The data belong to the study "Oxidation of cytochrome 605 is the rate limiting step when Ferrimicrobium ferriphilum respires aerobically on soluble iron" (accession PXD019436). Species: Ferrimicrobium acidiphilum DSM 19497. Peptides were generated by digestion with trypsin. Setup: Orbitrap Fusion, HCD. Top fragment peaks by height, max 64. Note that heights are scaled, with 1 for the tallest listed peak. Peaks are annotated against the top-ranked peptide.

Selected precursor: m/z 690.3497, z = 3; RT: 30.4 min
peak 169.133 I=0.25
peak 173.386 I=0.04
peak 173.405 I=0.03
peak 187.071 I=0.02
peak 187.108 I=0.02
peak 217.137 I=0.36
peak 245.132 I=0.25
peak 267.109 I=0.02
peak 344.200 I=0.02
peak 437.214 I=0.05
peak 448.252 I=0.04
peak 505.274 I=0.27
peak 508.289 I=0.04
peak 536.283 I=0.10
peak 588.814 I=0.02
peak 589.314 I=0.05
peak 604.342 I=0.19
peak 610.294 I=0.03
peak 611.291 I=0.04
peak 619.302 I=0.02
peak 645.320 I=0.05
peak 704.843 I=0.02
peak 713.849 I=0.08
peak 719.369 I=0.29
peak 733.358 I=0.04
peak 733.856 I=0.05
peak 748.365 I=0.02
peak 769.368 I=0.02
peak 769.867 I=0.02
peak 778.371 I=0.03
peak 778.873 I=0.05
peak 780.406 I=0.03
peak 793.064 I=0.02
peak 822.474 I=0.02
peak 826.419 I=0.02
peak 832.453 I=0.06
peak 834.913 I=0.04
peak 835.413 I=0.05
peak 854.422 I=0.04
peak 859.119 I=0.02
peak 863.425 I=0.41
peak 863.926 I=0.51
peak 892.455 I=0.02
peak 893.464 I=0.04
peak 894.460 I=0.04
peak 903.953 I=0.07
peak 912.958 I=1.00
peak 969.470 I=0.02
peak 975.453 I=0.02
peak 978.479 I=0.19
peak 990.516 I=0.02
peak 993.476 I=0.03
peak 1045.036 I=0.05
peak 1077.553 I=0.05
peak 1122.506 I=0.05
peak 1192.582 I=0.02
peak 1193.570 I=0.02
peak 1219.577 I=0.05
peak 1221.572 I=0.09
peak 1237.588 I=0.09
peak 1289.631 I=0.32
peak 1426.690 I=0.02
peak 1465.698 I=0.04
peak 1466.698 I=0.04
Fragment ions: 912.958 is y18++, 863.926 is y17++ isotope, 863.425 is y17++, 217.137 is a2, 1289.631 is y13, 719.369 is y7, 505.274 is y5, 245.132 is b2, 604.342 is y6, 978.479 is y19++, 1237.588 is b12, 713.849 is y14++, 903.953 is y18-H2O++, 832.453 is y8, 835.413 is y16++ isotope, 733.856 is b14++ isotope, 1077.553 is y11, 1219.577 is b12-H2O, 437.214 is internal GLEH, 645.320 is y13++, 778.873 is y15++ isotope, 834.913 is y16++, 448.252 is y4, 1466.698 is b14 isotope, 733.358 is b14++, 1465.698 is b14, 854.422 is y17-H2O++, 778.371 is y15++, 780.406 is b7, 610.294 is b12-H2O++, 990.516 is y10, 344.200 is b3, 969.470 is y19-H2O++, 1192.582 is y12, 769.867 is y15-H2O++ isotope, 704.843 is y14-H2O++, 187.108 is internal SV, 769.368 is y15-H2O++, 267.109 is internal EH, 619.302 is b12++, 1426.690 is y14
Sequences that fit:
1. LMVGLEHPDSGTIDVGSSVR - secure
Modifications: none
Chemical formula: C87H145N25O31S
Calculated monoisotopic mass: 2068.0259 Da
Precursor error: +0.7 ppm
Cleavages seen: 15 of 19
Source protein: Energy-dependent translational throttle protein EttA (ettA, A0A0D8FU70)
Protein positions: 381-400
Measured neutral mass: 2068.027 Da